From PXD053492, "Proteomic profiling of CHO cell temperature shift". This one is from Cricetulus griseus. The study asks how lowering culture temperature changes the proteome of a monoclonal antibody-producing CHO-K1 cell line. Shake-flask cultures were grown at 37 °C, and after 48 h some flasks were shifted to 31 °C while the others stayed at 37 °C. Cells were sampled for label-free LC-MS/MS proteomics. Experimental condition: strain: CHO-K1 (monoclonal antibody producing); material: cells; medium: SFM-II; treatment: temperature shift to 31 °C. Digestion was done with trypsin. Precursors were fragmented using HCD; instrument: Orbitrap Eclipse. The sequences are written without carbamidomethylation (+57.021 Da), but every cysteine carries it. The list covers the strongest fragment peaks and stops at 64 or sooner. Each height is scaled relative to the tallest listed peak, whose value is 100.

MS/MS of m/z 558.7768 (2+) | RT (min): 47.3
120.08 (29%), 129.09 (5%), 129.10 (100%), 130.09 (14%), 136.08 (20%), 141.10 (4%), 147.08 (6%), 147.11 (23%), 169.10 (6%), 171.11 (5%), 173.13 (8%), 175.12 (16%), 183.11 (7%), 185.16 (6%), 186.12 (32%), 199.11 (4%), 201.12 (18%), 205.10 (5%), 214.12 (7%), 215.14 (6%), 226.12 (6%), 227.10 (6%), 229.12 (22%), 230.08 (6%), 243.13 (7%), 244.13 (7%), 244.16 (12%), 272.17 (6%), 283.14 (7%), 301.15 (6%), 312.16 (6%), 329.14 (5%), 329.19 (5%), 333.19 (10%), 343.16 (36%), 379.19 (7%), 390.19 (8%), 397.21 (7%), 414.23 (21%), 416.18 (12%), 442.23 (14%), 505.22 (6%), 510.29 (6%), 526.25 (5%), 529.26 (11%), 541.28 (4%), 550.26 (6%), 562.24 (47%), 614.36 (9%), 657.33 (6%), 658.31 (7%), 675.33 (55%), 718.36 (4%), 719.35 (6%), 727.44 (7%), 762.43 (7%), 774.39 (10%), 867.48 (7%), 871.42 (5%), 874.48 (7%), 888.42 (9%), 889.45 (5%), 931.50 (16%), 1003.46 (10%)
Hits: {"LDNVLGDKDQ": 0.99}
Chemical formula: C46H77N13O19 | Calculated mass: 1115.5459 Da | Error: -6.1 ppm | Bonds covered: 8 of 9
Fragment ions: 147.08 y1; 201.12 a2; 229.12 b2; 301.15 int GDK; 329.14 int DNV; 343.16 b3; 390.19 y3; 414.23 a4; 416.18 int GDKD; 442.23 b4; 505.22 y4; 562.24 y5; 658.31 y6-NH3; 675.33 y6; 774.39 y7; 871.42 y8-NH3; 1003.46 y9